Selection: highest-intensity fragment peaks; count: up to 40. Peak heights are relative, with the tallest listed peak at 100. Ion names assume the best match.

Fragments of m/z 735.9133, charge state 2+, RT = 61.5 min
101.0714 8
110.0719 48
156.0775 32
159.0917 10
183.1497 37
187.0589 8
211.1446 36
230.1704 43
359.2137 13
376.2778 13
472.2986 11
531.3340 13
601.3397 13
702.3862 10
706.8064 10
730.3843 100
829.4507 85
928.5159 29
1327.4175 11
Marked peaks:
359.2137	b1 +(+229.16)-E
472.2986	b2 +L
601.3397	b3 +E
730.3843	b4 +E
829.4507	b5 +V
928.5159	b6 +V
702.3862	a4
183.1497	int. PI-CO
211.1446	int. PI
101.0714	imm(Q)
230.1704	whole tag
Rank 1: (+229.16)-ELEEVVQPIVS
ID confidence: near certain
Also possible: none close
Modifications: a TMT 6/10/11-plex tag on the N-terminus
Formula: C63[13C]4H112N13[15N]O22
Calculated mass: 1469.8180 Da
Error: -4.1 ppm
Bond coverage: 6 of 10
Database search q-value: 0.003
Protein match: Endoplasmic reticulum chaperone BIP (hspa5, Q7SZD3)
Protein positions: 620-630
Protein's organism: Danio rerio
Neutral mass: 1469.812 Da
Order not shown by the fragments: Q7-S11

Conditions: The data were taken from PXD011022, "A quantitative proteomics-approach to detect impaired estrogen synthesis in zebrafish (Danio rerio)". Sample origin: Danio rerio. The sample: material: liver; time: 21 days exposure. Peptides were produced with trypsin as the protease. The instrument used was Q Exactive.